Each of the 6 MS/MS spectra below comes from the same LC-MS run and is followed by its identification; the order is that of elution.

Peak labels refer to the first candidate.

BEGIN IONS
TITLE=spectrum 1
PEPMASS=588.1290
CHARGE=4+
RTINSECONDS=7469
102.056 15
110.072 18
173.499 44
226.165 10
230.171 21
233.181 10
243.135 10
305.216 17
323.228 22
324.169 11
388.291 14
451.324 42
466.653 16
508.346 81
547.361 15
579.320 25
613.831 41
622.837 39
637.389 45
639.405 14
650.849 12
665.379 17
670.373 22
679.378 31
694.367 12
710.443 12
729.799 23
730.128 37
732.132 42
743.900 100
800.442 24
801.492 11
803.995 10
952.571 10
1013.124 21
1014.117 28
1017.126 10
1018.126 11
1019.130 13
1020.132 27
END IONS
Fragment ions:
- 451.324: y1
- 226.165: y1++
- 639.405: y3
- 710.443: y4
- 952.571: y6
- 466.653: b4+++
- 547.361: b6+++
- 102.056: immonium E
- 305.216: whole tag
Proposed sequence: (tmtpro)-K(tmtpro)LK(tmtpro)DELASTK(tmtpro) (90%)
PTMs: a TMTpro tag on the N-terminus, a TMTpro tag on K1, a TMTpro tag on K3 and a TMTpro tag on K10
Precursor error: +3.6 ppm
Matched intensity: 15%
Protein's organism: Mus musculus
Precursor neutral mass: 2348.487 Da

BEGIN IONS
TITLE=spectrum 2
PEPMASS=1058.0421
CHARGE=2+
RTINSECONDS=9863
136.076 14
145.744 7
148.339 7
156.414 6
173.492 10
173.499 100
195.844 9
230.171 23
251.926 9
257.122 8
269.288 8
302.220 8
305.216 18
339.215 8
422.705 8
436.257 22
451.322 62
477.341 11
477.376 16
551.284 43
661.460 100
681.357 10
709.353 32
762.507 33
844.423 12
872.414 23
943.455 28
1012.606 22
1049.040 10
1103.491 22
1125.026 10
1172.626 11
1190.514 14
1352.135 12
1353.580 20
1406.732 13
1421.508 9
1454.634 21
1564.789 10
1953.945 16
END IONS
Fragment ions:
- 451.322: y1
- 661.460: y3
- 762.507: y4
- 1012.606: y6
- 1172.626: y7
- 1406.732: y9
- 1564.789: y11
- 436.257: b1
- 551.284: b2
- 709.353: b4
- 872.414: b5
- 943.455: b6
- 1103.491: b7
- 1190.514: b8
- 1353.580: b9
- 1454.634: b10
- 681.357: a4
- 844.423: a5
- 1049.040: prec-H2O++
- 136.076: immonium Y
- 305.216: whole tag
Proposed sequence: (tmtpro)-MDGTYAC(cam)SYTPLK(tmtpro) (99%)
PTMs: a TMTpro tag on the N-terminus, carbamidomethylation on C7 and a TMTpro tag on K13
Precursor error: +1.1 ppm
Matched intensity: 66%
Protein's organism: Mus musculus
Precursor neutral mass: 2114.070 Da

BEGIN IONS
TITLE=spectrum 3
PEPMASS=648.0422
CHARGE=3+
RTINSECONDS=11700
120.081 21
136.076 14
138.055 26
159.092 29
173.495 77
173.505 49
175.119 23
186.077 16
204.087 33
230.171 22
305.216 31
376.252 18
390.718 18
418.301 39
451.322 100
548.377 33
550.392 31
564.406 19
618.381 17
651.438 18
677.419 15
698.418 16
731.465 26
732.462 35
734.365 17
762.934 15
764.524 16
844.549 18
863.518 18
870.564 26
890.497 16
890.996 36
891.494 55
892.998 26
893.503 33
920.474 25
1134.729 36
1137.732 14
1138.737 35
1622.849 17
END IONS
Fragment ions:
- 175.119: y1
- 920.474: y7
- 418.301: b1
- 698.418: b7++
- 305.216: whole tag
Proposed sequence: (tmtpro)-IGK(tmtpro)DEMLQMIR (90%)
PTMs: a TMTpro tag on the N-terminus and a TMTpro tag on K3
Precursor error: +0.6 ppm
Matched intensity: 12%
Protein's organism: Mus musculus
Precursor neutral mass: 1941.105 Da

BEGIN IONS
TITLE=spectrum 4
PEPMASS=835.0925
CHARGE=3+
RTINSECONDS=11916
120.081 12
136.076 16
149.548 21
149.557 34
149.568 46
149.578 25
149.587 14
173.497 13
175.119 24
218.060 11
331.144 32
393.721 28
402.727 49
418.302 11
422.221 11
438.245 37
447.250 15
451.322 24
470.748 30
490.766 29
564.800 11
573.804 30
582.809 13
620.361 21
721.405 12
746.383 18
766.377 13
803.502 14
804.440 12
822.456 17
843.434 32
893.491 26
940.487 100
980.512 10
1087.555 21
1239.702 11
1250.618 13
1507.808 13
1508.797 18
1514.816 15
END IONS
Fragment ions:
- 175.119: y1
- 746.383: y7
- 843.434: y8
- 422.221: y8++
- 940.487: y9
- 470.748: y9++
- 1087.555: y10
- 1250.618: y11
- 620.361: b3
- 721.405: b4
- 822.456: b5
- 893.491: b6
- 804.440: b5-H2O
- 120.081: immonium F
- 136.076: immonium Y
Proposed sequence: (tmtpro)-SLDTTASTTAYFPPGATLNDR (98%)
PTMs: a TMTpro tag on the N-terminus
Precursor error: -0.2 ppm
Matched intensity: 40%
Protein's organism: Mus musculus
Precursor neutral mass: 2502.256 Da

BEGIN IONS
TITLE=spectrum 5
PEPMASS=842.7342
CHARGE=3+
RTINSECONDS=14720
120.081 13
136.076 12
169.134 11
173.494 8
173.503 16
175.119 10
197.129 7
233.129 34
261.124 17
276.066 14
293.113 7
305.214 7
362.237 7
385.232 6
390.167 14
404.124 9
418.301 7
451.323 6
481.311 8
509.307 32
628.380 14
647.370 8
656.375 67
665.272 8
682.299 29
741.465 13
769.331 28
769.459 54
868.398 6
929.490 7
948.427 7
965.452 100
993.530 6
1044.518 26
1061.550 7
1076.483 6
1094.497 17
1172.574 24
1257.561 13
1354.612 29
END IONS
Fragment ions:
- 175.119: y1
- 682.299: y5
- 769.331: y6
- 868.398: y7
- 965.452: y8
- 1094.497: y9
- 1257.561: y10
- 1354.612: y11
- 362.237: b1
- 509.307: b2
- 656.375: b3
- 769.459: b4
- 929.490: b5
- 1044.518: b6
- 1172.574: b7
- 665.272: y5-NH3
- 948.427: y8-NH3
- 1076.483: y9-H2O
- 481.311: a2
- 628.380: a3
- 741.465: a4
- 169.134: int PV-CO
- 197.129: int PV
- 233.129: int PY-CO
- 261.124: int PY
- 276.066: int C(cam)D
- 293.113: int YE
- 390.167: int PYE
- 404.124: int C(cam)DQ
- 120.081: immonium F
- 136.076: immonium Y
- 305.214: whole tag
Proposed sequence: (tmtpro)-GFFIC(cam)DQPYEPVSPYSC(cam)R (99%)
PTMs: a TMTpro tag on the N-terminus, carbamidomethylation on C5 and carbamidomethylation on C17
Precursor error: +5.0 ppm
Matched intensity: 91%
Protein's organism: Mus musculus
Precursor neutral mass: 2525.181 Da

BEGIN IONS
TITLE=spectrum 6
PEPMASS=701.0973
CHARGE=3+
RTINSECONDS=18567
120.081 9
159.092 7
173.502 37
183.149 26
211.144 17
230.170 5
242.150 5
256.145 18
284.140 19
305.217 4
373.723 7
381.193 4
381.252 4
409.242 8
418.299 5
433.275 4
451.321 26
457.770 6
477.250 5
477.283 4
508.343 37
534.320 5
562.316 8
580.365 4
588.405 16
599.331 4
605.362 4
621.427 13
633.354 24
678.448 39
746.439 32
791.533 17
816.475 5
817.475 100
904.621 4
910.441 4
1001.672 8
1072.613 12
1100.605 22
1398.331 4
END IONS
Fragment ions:
- 451.321: y1
- 508.343: y2
- 621.427: y3
- 678.448: y4
- 791.533: y5
- 904.621: y6
- 1001.672: y7
- 433.275: b1
- 562.316: b2
- 633.354: b3
- 746.439: b4
- 817.475: b5
- 1100.605: b7
- 534.320: a2
- 605.362: a3
- 1072.613: a7
- 183.149: int PI-CO
- 211.144: int PI
- 256.145: int PW-CO
- 284.140: int PW
- 381.193: int PWP
- 381.252: int PIIG
- 159.092: immonium W
- 305.217: whole tag
Proposed sequence: (tmtpro)-QEALAPWPIIGLGK(tmtpro) (99%)
PTMs: a TMTpro tag on the N-terminus and a TMTpro tag on K14
Precursor error: +5.1 ppm
Matched intensity: 78%
Protein's organism: Mus musculus
Precursor neutral mass: 2100.270 Da

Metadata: Sample source (organism): Mus musculus. The protease here was trypsin. Setup: Orbitrap Fusion, HCD.